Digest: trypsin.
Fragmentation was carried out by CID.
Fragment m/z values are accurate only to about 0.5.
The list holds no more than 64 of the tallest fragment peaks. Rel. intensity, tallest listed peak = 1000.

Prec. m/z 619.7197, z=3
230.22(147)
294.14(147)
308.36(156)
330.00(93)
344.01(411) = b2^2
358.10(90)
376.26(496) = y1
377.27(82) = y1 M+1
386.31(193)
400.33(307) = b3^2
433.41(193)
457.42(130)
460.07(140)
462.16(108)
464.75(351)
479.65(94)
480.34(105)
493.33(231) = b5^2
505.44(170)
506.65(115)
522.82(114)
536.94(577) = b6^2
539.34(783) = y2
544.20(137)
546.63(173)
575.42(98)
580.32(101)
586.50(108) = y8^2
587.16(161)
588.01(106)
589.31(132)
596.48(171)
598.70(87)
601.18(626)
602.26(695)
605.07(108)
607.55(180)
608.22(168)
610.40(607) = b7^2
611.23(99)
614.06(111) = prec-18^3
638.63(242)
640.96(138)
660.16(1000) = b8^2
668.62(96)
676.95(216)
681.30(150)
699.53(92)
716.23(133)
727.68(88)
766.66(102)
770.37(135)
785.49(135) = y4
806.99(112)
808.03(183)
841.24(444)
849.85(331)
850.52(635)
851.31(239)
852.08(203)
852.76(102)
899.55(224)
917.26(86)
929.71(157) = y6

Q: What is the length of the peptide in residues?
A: Peptide length = 10 residues.

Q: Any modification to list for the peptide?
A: Yes, specifically a TMT 6/10/11-plex tag on the N-terminus, a TMT 6/10/11-plex tag on K1 and a TMT 6/10/11-plex tag on K10.

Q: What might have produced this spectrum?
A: (tmt)-K(tmt)VIEGSFVYK(tmt) (prob. 0.99)

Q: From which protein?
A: Rab GDP dissociation inhibitor beta (Gdi2, Q61598, Mus musculus), residues 103 to 112.

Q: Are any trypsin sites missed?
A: 1: after K1.

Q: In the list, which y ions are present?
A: y1, y2, y4, y6 and y8.

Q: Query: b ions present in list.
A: b2, b3, b5, b6, b7 and b8.